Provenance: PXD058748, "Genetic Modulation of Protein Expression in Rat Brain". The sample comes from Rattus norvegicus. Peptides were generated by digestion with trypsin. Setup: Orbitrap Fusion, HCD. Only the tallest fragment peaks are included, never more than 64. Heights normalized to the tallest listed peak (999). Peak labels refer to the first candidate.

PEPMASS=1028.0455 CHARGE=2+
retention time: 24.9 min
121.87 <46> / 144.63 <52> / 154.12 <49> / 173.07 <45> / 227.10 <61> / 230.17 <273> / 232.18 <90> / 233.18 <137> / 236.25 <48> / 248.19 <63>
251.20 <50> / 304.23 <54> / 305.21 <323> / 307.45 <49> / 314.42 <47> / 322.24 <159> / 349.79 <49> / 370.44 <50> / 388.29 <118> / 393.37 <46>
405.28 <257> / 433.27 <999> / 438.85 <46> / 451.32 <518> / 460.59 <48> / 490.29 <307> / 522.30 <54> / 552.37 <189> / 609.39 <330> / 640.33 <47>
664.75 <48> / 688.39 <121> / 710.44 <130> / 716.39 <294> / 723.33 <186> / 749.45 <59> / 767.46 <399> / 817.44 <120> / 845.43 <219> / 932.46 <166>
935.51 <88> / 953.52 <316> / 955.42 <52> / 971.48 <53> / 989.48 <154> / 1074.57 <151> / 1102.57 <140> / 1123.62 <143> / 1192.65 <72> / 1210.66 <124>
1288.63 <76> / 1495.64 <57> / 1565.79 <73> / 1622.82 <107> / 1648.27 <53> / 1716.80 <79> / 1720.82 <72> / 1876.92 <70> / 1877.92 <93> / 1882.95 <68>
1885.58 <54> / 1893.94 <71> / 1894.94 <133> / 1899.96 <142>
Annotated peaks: 451.32 y1 +K(+304.21) | 552.37 y2 +T | 609.39 y3 +G | 710.44 y4 +T | 767.46 y5 +G | 953.52 y7 +GE | 1123.62 y9 +GL | 1210.66 y10 +S | 1565.79 y13 +PEE | 1622.82 y14 +G | 433.27 b1 +(+304.21)-Q | 490.29 b2 +G | 716.39 b4 +PE | 845.43 b5 +E | 932.46 b6 +S | 989.48 b7 +G | 1102.57 b8 +L | 1288.63 b10 +GE | 749.45 y5-H2O | 935.51 y7-H2O | 1192.65 y10-H2O | 971.48 b7-H2O | 405.28 a1 | 688.39 a4 | 817.44 a5 | 1074.57 a8 | 227.10 int. PE | 305.21 whole tag
Proposed peptides:
* (+304.21)-QGPEESGLGEGTGTK(+304.21), 0.99
Modified residues: a TMTpro tag on the N-terminus and a TMTpro tag on K15
Molecular formula: C74[13C]14H145N19[15N]4O32
Theoretical neutral mass: 2054.0777 Da
Error: -0.6 ppm
Intensity explained: 68%
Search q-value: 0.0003
Protein: Unconventional myosin-XVIIIa (Myo18a, D3ZFD0)
Organism: Rattus norvegicus
Observed mass: 2054.076 Da
Order not fixed by the main ion series: P3-E4, G9-E10